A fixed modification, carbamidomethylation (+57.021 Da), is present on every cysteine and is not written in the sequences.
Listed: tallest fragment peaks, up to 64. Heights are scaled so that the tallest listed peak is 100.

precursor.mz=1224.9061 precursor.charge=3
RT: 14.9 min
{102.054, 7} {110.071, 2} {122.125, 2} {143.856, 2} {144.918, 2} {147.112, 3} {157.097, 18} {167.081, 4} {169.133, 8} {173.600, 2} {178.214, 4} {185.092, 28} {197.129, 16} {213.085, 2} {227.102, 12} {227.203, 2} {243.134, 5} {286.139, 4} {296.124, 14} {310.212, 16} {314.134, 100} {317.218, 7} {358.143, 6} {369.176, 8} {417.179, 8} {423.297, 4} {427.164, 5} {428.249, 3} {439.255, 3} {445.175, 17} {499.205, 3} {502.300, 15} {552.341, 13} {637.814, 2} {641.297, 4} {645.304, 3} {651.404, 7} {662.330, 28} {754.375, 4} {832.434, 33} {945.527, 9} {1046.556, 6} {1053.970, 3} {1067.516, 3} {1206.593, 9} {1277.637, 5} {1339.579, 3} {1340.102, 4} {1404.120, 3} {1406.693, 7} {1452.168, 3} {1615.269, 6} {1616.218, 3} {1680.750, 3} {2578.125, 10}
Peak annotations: 314.13 (b3+) | 832.43 (y8+) | 185.09 (b2+) | 662.33 (y6+) | 157.10 (a2+) | 445.18 (b4+) | 310.21 (internal-PVI) | 197.13 (internal-PV) | 502.30 (y5+) | 296.12 (b3-H2O+) | 552.34 (internal-PVILE) | 227.10 (internal-PE) | 2578.13 (y24+) | 1206.59 (y11+) | 945.53 (y9+) | 417.18 (a4+) | 169.13 (internal-PV-CO) | 317.22 (y3+) | 102.05 (immonium E) | 651.40 (internal-PVILEV) | 1406.69 (y13+) | 1046.56 (y10+) | 358.14 (internal-PEM) | 1277.64 (y12+) | 427.16 (b4-H2O+) | 243.13 (internal-LE) | 423.30 (internal-PVIL) | 286.14 (a3+) | 641.30 (b6+) | 167.08 (b2-H2O+) | 754.38 (b7+) | 428.25 (y4-NH3+) | 147.11 (y1+) | 1680.75 (y15+) | 645.30 (y6-NH3+) | 110.07 (immonium H)
Rank 1: SPEMPVILEVSLEGSHDTANCEACTLGICGQGLK
Probability correct: 99%
Elemental formula: C152H250N42O55S4 | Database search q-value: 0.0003 | Precursor neutral mass: 3671.696 Da | Residues the ladder does not order: S1-P2, P5-V6, L8-V10, S11-A19, N20-C21, G27-I28, G30-Q31, G32-L33

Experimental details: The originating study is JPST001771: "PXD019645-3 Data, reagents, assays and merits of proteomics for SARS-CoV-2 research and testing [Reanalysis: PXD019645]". Proteins were proteolysed with trypsin. Measured on Orbitrap Fusion Lumos.